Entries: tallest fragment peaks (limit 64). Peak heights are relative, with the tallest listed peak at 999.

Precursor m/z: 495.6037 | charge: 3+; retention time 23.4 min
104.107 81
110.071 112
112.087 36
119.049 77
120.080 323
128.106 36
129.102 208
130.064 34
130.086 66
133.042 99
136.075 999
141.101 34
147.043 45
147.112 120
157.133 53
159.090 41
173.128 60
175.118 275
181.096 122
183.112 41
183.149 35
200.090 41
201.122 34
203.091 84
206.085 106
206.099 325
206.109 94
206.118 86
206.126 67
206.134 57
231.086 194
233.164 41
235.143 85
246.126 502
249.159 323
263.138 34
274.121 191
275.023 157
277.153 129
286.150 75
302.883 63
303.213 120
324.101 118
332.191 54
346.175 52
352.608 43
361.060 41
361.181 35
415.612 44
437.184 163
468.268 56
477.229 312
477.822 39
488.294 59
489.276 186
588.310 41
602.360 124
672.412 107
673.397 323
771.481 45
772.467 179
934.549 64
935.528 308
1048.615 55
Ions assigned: y1 175.118; y2 303.213; y4 489.276; y5 602.360; y6 673.397; y7 772.467; y8 935.528; y8++ 468.268; y9 1048.615; b2 277.153; b3 437.184; a2 249.159; imm. R-NH3 112.087; imm. C(cam) 133.042; imm. Y 136.075
Peptide: LYC[Carbamidomethyl]IYVAIGQ[Deamidated]KR
Chance of being right: 95%
Monoisotopic mass: 1483.7857 Da; Intensity explained: 41%; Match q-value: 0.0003; Protein match: ATP synthase F(1) complex subunit alpha, mitochondrial (Atp5f1a, Q03265); Location: 242-253; Taxon: Mus musculus

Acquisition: The analysed material came from Mus musculus. Sample conditions: genotype: wild type; treatment: anti-MCCA antibody pull-down. For digestion, trypsin was used. Instrument and fragmentation method: Q Exactive, HCD.